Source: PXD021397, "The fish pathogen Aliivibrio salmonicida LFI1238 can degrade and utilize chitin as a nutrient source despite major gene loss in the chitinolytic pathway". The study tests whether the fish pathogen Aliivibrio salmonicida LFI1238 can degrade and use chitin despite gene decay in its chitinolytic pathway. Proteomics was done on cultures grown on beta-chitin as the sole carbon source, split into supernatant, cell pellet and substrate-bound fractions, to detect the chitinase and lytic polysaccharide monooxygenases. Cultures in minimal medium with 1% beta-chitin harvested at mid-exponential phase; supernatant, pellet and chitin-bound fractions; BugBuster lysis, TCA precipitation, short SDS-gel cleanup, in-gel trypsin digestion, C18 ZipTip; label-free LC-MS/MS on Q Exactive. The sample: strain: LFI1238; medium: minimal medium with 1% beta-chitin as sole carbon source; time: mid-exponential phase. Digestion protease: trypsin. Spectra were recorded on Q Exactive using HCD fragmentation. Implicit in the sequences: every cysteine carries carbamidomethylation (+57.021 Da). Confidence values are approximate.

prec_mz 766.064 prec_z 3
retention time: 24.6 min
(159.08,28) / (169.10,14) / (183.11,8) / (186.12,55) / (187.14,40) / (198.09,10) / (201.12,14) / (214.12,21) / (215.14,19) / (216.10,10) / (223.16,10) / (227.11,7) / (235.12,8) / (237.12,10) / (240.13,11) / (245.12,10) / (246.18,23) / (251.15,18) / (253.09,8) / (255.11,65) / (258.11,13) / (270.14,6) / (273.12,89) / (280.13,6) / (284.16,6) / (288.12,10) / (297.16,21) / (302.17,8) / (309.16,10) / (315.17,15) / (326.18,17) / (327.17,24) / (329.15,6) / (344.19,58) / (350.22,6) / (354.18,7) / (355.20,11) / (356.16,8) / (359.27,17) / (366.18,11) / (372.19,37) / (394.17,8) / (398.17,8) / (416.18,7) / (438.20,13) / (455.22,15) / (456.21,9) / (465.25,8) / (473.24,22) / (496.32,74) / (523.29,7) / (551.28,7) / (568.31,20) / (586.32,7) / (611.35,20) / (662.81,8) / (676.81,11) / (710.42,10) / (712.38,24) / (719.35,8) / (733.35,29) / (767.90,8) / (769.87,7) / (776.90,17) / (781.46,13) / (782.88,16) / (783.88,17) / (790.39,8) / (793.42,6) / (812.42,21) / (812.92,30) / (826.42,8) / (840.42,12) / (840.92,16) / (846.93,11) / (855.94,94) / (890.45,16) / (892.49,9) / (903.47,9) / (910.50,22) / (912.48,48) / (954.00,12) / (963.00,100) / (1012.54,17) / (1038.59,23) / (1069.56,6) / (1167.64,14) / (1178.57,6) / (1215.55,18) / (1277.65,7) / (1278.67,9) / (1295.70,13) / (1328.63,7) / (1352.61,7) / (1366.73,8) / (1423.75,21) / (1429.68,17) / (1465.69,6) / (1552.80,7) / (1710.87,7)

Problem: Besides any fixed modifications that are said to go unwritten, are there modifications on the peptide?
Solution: No, none to report.

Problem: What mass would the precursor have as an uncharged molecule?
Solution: 2295.170 Da. Working: subtract the proton mass 1.00728 from the m/z, then multiply by 3.

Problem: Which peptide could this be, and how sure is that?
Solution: GTNVTISAEGAQEKEAVDHLVK
Reliability: very strong

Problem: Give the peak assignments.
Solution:
| m/z | ion |
|---|---|
| 159.08 | b2 |
| 183.11 | int(VT-H2O) |
| 186.12 | int(NV-CO) |
| 187.14 | int(TI-CO) |
| 198.09 | int(TN-H2O) |
| 201.12 | int(VT) |
| 214.12 | int(NV) |
| 215.14 | int(TI) |
| 216.10 | int(TN) |
| 223.16 | int(HL-CO) |
| 245.12 | a3 |
| 246.18 | y2 |
| 251.15 | int(HL) |
| 253.09 | int(DH) |
| 255.11 | b3-H2O |
| 258.11 | int(QE) |
| 273.12 | b3 |
| 284.16 | int(TIS-H2O) |
| 288.12 | int(SAE) |
| 297.16 | int(TNV-H2O) |
| 302.17 | int(TIS) |
| 315.17 | int(TNV) |
| 329.15 | int(AQE) |
| 344.19 | a4 |
| 350.22 | int(HLV) |
| 354.18 | b4-H2O |
| 359.27 | y3 |
| 366.18 | int(DHL) |
| 372.19 | b4 |
| 455.22 | b5-H2O |
| 456.21 | b5-NH3 |
| 465.25 | int(VDHL) |
| 473.24 | b5 |
| 496.32 | y4 |
| 568.31 | b6-H2O |
| 586.32 | b6 |
| 611.35 | y5 |
| 710.42 | y6 |
| 712.38 | y13++ |
| 767.90 | y14-H2O++ |
| 776.90 | y14++ |
| 781.46 | y7 |
| 812.42 | y15++ |
| 812.92 | y15++ isotope |
| 846.93 | y16-H2O++ |
| 855.94 | y16++ |
| 892.49 | y8-H2O |
| 903.47 | y17-H2O++ |
| 910.50 | y8 |
| 912.48 | y17++ |
| 954.00 | y18-H2O++ |
| 963.00 | y18++ |
| 1012.54 | y19++ |
| 1038.59 | y9 |
| 1069.56 | y20++ |
| 1167.64 | y10 |
| 1278.67 | y11-NH3 |
| 1295.70 | y11 |
| 1366.73 | y12 |
| 1423.75 | y13 |
| 1552.80 | y14 |
| 1710.87 | y16 |